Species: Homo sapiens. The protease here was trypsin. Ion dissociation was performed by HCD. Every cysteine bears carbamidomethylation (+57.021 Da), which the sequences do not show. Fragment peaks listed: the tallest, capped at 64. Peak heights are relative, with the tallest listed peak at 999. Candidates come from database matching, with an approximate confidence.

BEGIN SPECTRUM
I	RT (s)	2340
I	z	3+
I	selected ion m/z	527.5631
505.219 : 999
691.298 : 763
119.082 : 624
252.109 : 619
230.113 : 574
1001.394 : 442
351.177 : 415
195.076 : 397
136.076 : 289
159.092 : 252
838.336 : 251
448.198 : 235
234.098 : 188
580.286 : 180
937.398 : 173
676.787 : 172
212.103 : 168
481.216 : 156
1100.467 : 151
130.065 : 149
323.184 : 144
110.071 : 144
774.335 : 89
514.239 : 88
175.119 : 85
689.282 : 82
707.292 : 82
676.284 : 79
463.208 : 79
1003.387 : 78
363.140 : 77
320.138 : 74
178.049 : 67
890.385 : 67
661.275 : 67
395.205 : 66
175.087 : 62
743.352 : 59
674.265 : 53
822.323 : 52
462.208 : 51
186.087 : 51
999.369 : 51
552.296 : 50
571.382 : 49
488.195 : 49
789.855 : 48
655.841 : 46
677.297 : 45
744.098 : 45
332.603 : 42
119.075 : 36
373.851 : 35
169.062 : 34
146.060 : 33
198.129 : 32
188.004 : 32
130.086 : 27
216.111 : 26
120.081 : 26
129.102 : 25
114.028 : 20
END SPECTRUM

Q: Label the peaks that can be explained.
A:
| m/z | ion |
|---|---|
| 110.071 | immonium H |
| 136.076 | immonium Y |
| 159.092 | immonium W |
| 175.119 | y1 |
| 212.103 | b2-H2O |
| 230.113 | b2 |
| 252.109 | int(GGH) |
| 351.177 | int(GGHV) |
| 463.208 | b5-H2O |
| 481.216 | b5 |
| 580.286 | b6 |
| 676.284 | y11(2+) |
| 707.292 | y5 |
| 743.352 | b7 |
| 838.336 | y6 |
| 1001.394 | y7 |
| 1100.467 | y8 |

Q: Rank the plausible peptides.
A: TQGGHVYMWGQ[Deamidated]CR
Posterior probability: 0.99